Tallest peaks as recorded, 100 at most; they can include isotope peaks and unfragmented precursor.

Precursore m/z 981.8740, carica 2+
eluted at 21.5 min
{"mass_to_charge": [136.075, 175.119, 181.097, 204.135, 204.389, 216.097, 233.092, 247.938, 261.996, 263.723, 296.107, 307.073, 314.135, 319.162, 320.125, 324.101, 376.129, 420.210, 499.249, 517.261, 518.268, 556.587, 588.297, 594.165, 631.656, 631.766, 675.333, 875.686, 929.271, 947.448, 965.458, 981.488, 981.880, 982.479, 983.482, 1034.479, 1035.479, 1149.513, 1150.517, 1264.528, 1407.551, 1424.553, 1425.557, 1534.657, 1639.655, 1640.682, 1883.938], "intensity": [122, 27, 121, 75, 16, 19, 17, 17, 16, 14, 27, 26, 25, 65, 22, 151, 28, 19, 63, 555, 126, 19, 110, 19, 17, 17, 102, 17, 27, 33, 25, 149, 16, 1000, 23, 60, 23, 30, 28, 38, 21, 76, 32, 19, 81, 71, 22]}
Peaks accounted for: 136.075 (Imm-Y) | 204.135 (y2+) | 216.097 (internal SQ) | 296.107 (a2+) | 314.135 (internal PTD) | 319.162 (y3+) | 324.101 (b2+) | 376.129 (internal C[Carbamidomethyl]SQ) | 420.210 (y4+) | 499.249 (y5-H2O+) | 517.261 (y5+) | 518.268 (y5+ 13C) | 588.297 (y6+) | 675.333 (y7+) | 929.271 (b7+) | 947.448 (y10+) | 981.880 (p++) | 1034.479 (y11+) | 1035.479 (y11+ 13C) | 1149.513 (y12+) | 1150.517 (y12+ 13C) | 1264.528 (y13+) | 1407.551 (y14-NH3+) | 1424.553 (y14+) | 1425.557 (y14+ 13C) | 1639.655 (y16+)
Hits: {"YC[Carbamidomethyl]SQC[Carbamidomethyl]N[Deamidated]DSGSQSAPTDGK": 0.99}
Modifications: carbamidomethylation on C2, carbamidomethylation on C5 and deamidation on N6
Monoisotopic mass: 1961.7367 Da
Share of listed intensity explained: 54%
Bond coverage: 12 of 17
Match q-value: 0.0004
Protein: VSP (GL50803_0041472, A8BBQ0)
Residues: 47-64
Taxon: Giardia intestinalis
Precursor neutral mass: 1961.733 Da

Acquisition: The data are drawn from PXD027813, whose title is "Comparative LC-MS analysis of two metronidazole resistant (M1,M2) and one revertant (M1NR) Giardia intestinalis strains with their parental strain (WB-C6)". Source species: Giardia lamblia ATCC 50803. Experimental condition: material: trophozoite cells; medium: TYI-S-33; strain: WB-C6; genotype: parental, metronidazole sensitive. Proteolysis was carried out with trypsin. Acquisition details: instrument Q Exactive Plus, fragmentation HCD.